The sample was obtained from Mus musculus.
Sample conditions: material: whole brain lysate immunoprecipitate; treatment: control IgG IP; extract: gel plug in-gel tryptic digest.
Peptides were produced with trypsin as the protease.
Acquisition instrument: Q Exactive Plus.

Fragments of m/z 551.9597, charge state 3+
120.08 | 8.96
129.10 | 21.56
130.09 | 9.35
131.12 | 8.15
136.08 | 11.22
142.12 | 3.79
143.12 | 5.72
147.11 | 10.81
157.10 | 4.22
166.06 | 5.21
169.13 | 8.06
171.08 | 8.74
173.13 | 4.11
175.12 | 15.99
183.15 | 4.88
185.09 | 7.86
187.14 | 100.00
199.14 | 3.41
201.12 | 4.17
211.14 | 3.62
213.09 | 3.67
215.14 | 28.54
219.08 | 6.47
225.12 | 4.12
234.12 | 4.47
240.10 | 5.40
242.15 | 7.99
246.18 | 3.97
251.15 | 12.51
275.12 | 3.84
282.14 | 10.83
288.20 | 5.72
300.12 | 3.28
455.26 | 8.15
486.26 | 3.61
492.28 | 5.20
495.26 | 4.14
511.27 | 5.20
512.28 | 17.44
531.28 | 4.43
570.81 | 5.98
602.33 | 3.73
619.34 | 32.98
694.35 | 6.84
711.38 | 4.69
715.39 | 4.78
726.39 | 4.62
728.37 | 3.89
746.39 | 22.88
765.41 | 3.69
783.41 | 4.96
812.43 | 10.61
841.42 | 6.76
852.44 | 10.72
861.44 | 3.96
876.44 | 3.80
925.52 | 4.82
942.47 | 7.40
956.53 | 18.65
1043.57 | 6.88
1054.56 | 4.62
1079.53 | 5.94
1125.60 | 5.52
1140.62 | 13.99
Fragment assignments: [(129.10, "y1-H2O"), (130.09, "y1-NH3"), (147.11, "y1"), (157.10, "int(PS-CO)"), (173.13, "int(LS-CO)"), (183.15, "int(PL-CO)"), (185.09, "int(PS)"), (187.14, "a2"), (201.12, "int(LS)"), (211.14, "int(PL)"), (213.09, "int(DP)"), (215.14, "b2"), (282.14, "int(PPS)"), (300.12, "int(SDP)"), (455.26, "y4"), (492.28, "int(PPSPL)"), (495.26, "y5-NH3"), (512.28, "y5"), (570.81, "y11++"), (619.34, "y12++"), (746.39, "y7"), (956.53, "y9"), (1043.57, "y10"), (1140.62, "y11")]
Best hit: TLSDPPSPLPHGPPNK
Conf.: 99%
Theoretical neutral mass: 1652.8522 Da
Precursor mass error: +3.1 ppm
Share of listed intensity explained: 59%
Protein match: Arf-GAP with SH3 domain, ANK repeat and PH domain-containing protein 1 (Asap1, Q9QWY8)
Location: 852-867
Observed mass: 1652.857 Da
Residues whose order the peaks leave open: T1-L2, S3-D4, P8-L9, P10-H11, P13-N15